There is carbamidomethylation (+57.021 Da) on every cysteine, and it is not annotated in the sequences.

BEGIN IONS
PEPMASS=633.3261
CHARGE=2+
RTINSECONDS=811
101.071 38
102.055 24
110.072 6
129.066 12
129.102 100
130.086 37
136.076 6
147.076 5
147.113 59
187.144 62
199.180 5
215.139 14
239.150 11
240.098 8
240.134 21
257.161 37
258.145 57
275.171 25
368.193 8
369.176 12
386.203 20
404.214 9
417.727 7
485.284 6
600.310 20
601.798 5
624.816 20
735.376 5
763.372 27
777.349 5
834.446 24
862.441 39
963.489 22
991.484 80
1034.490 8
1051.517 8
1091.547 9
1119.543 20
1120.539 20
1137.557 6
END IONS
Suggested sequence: TINRDYVEQK 0.90
Molecular formula: C54H88N16O19
Monoisotopic mass: 1264.6412 Da
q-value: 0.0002
Protein: Peptidase M16 domain protein (Cthe_0985, A3DE38)
Location: 242-251
Measured neutral mass: 1264.638 Da
Order not shown by the fragments: T1-I2, N3-R4
Marked peaks:
| m/z | ion |
|---|---|
| 129.102 | y1-H2O |
| 991.484 | b8 |
| 187.144 | a2 |
| 147.113 | y1 |
| 258.145 | y2-NH3 |
| 862.441 | b7 |
| 101.071 | immonium Q |
| 130.086 | y1-NH3 |
| 257.161 | y2-H2O |
| 763.372 | b6 |
| 275.171 | y2 |
| 834.446 | a7 |
| 102.055 | immonium E |
| 963.489 | a8 |
| 624.816 | precursor-NH3++ |
| 1120.539 | b9 13C |
| 386.203 | y3-H2O |
| 1119.543 | b9 |
| 600.310 | b5 |
| 215.139 | b2 |
| 404.214 | y3 |
| 1091.547 | a9 |
| 1051.517 | y8 |
| 1034.490 | y8-NH3 |
| 136.076 | immonium Y |
| 485.284 | b4 |
| 735.376 | a6 |

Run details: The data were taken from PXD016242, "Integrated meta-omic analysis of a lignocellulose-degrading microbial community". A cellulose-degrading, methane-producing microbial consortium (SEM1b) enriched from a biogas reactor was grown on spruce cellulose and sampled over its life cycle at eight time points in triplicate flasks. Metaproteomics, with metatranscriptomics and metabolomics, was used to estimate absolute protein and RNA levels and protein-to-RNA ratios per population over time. The sample: organism: SEM1b microbial consortium (Ruminiclostridium thermocellum, Coprothermobacter proteolyticus, Methanothermobacter thermautotrophicus and others); material: cells from culture; medium: spruce cellulose medium; time: 23 h. Protease used: trypsin. These are HCD spectra acquired on Q Exactive.